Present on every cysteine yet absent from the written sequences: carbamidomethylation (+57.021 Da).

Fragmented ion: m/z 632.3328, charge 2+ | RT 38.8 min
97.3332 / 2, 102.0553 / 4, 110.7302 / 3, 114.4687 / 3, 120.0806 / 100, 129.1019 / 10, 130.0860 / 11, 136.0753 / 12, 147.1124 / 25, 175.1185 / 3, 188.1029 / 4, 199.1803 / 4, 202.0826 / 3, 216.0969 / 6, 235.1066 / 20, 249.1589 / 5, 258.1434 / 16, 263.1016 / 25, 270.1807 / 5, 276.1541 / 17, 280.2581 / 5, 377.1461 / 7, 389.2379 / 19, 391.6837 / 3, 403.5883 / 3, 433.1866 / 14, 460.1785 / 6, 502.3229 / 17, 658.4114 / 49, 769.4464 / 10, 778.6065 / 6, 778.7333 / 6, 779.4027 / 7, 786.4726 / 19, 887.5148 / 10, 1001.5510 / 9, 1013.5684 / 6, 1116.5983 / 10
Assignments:
147.1124  y1 +K
276.1541  y2 +E
389.2379  y3 +I
502.3229  y4 +I
658.4114  y6 +GV
786.4726  y7 +Q
887.5148  y8 +T
1001.5510  y9 +N
1116.5983  y10 +D
263.1016  b2 +FD
377.1461  b3 +N
129.1019  y1-H2O
130.0860  y1-NH3
258.1434  y2-H2O
769.4464  y7-NH3
460.1785  b4-H2O
235.1066  a2
188.1029  internal NT-CO
216.0969  internal NT
270.1807  internal GVI
102.0553  imm(E)
120.0806  imm(F)
Shortlist:
- FDNTQGVIIEK [high, 99%]
Calculated monoisotopic mass: 1262.6507 Da
Error: +0.3 ppm
Intensity explained: 82%
Precursor neutral mass: 1262.651 Da

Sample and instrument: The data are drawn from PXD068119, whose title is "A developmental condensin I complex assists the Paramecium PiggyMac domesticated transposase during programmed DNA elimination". Biological source: Paramecium tetraurelia. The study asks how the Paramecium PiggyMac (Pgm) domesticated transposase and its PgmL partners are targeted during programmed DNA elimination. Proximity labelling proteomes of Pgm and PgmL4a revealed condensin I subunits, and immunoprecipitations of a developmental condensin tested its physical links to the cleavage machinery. Proteolysis: trypsin. These spectra were measured on timsTOF Pro 2.